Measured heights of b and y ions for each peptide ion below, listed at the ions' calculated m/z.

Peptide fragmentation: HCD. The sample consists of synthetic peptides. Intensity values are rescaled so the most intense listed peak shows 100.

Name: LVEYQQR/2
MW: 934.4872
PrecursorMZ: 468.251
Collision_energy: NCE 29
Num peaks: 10
175.1190 6 y1
213.1598 24 b2
303.1775 4 y2
342.2024 4 b3
411.7089 4 y6++
431.2361 8 y3
505.2657 2 b4
594.2994 24 y4
723.3420 100 y5
822.4105 16 y6

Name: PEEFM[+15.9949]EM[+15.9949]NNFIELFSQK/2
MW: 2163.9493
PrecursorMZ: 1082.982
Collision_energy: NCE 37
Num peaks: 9
147.1128 32 y1
227.1026 100 b2
275.1714 16 y2
356.1452 90 b3
362.2034 89 y3
503.2137 24 b4
509.2718 57 y4
622.3559 36 y5
751.3985 44 y6

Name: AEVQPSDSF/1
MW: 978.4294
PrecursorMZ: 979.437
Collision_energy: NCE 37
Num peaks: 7
166.0863 14 y1
201.0870 100 b2
253.1183 28 y2
300.1554 19 b3
368.1452 5 y3
455.1772 4 y4
552.2300 38 y5

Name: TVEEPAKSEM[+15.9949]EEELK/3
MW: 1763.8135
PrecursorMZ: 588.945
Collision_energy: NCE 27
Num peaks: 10
147.1128 9 y1
201.1234 33 b2
330.1660 5 b3
518.2820 7 y4
605.2870 5 y10++
653.8134 60 y11++
718.3347 16 y12++
782.8560 100 y13++
832.3902 8 y14++
1010.4347 8 y8

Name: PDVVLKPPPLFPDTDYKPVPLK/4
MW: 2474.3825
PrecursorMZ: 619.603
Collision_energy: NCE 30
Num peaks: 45
147.1128 27 y1
213.0870 100 b2
260.1969 5 y2
277.1891 2 y5++
312.1554 70 b3
357.2496 56 y3
375.2314 33 b7++
411.2238 48 b4
422.7682 36 y7++
423.7578 19 b8++
424.8993 3 y11+++
456.3181 2 y4
472.2842 2 b9++
524.3079 29 b5
528.8262 14 b10++
530.8055 32 y9++
543.9677 7 y14+++
553.3708 58 y5
576.3187 27 y15+++
602.3604 13 b11++
608.6696 80 y16+++
636.8453 73 y11++
651.3679 12 y17+++
652.4028 22 b6
681.4658 7 y6
689.0626 4 y18+++
707.0540 3 b19+++
708.4003 6 b13++
710.3796 29 y12++
722.0854 12 y19+++
739.4049 4 b20+++
749.4556 4 b7
755.1082 15 y20+++
766.9216 6 y13++
793.4505 14 y21+++
815.4480 37 y14++
816.4376 17 b15++
863.9744 42 y15++
912.5007 59 y16++
976.5482 4 y17++
1056.6451 7 b10
1060.6038 6 y9
1175.6306 4 y10
1203.7136 13 b11
1272.6835 22 y11

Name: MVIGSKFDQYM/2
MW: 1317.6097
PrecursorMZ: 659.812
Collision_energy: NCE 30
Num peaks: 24
150.0583 33 y1
231.1162 100 b2
313.1216 32 y2
344.2002 5 b3
401.2217 2 b4
439.7257 1 b8++
441.1802 1 y3
488.2537 2 b5
503.7549 1 b9++
544.7577 1 y9++
556.2072 1 y4
585.2866 1 b10++
594.2919 1 y10++
616.3487 2 b6
703.2756 2 y5
763.4171 3 b7
831.3705 6 y6
878.4440 7 b8
918.4026 7 y7
975.4241 32 y8
1006.5026 18 b9
1088.5081 36 y9
1169.5659 2 b10
1187.5765 3 y10